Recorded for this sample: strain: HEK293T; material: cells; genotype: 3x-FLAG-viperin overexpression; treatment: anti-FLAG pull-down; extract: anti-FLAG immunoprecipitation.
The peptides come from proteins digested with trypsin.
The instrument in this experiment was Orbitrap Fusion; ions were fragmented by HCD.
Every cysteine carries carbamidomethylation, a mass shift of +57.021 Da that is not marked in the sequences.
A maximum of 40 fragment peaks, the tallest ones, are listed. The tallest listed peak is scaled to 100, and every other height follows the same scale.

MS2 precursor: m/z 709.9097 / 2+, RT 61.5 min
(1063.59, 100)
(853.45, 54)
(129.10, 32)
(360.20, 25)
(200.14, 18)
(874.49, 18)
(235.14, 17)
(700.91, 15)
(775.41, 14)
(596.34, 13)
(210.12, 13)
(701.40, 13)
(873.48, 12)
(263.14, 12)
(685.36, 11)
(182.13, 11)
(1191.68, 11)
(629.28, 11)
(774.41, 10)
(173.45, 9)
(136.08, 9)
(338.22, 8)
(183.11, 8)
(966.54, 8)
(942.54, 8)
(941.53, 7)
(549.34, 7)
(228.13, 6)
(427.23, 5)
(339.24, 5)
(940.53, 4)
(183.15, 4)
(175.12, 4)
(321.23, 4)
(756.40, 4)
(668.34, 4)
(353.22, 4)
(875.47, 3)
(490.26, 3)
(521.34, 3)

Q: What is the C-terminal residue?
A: Arginine (R)

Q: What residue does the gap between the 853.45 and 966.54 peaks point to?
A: The difference is 113.09, which corresponds to leucine or isoleucine (L/I), residue mass 113.08.

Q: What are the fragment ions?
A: 175.12 -> y1 | 360.20 -> y3 | 685.36 -> y6 | 756.40 -> y7 | 853.45 -> y8 | 427.23 -> y8 2+ | 966.54 -> y9 | 1063.59 -> y10 | 1191.68 -> y11 | 596.34 -> y11 2+ | 228.13 -> b2 | 668.34 -> y6-NH3 | 210.12 -> b2-H2O | 338.22 -> b3-H2O | 549.34 -> b5-NH3 | 200.14 -> a2 | 700.91 -> precursor-H2O 2+ | 701.40 -> precursor-NH3 2+ | 339.24 -> KPL internal

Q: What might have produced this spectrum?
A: QVKPLPAPLDGQR
Posterior probability: 0.99